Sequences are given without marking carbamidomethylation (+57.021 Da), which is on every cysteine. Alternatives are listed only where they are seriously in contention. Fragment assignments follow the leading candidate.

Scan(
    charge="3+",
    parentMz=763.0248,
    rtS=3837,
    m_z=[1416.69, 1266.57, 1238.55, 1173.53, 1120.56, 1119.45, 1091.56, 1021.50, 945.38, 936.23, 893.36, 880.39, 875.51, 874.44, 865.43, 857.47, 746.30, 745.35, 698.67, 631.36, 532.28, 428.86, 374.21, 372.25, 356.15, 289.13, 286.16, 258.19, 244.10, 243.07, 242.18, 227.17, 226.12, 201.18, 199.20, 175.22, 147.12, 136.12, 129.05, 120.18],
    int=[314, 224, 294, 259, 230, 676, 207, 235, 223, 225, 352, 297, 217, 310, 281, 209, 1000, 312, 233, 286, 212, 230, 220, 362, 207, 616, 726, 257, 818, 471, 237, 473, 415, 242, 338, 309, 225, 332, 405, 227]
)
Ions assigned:
y(1) +K 147.12
y(2) +P 244.10
y(3) +K 372.25
y(4) +C 532.28
y(5) +V 631.36
y(6) +D 746.30
y(7) +Q 874.44
y(8) +F 1021.50
y(15)++ 945.38
b(3) +DGL 286.16
b(8) 893.36
b(10) +PE 1119.45
b(11) +F 1266.57
y(1)-H2O 129.05
y(2)-H2O 226.12
y(7)-NH3 857.47
a(3) 258.19
a(8) 865.43
a(11) 1238.55
imm F 120.18
y(7) 13C 875.51
b(10) 13C 1120.56
Best candidate: DGLLENQTPEFFQDVCKPK with a sodium ion in place of a proton (+21.982 Da); the site is not settled [0.90]
Protein match: Fatty acid synthase (FASN, P49327) | Neutral mass: 2286.053 Da

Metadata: Species of origin: Homo sapiens. Conditions of this sample: run type: fraction series; strain: HCCLM3; material: cultured cells; health: hepatocellular carcinoma; medium: DMEM with 10% fetal bovine serum; extract: whole-cell lysate tryptic peptides, high-pH reversed-phase fractionated; fraction: 4. The peptides come from proteins digested with trypsin. Tandem mass spectra were obtained on Q Exactive HF by means of HCD fragmentation. Expect fragment mass errors of up to 0.5 m/z.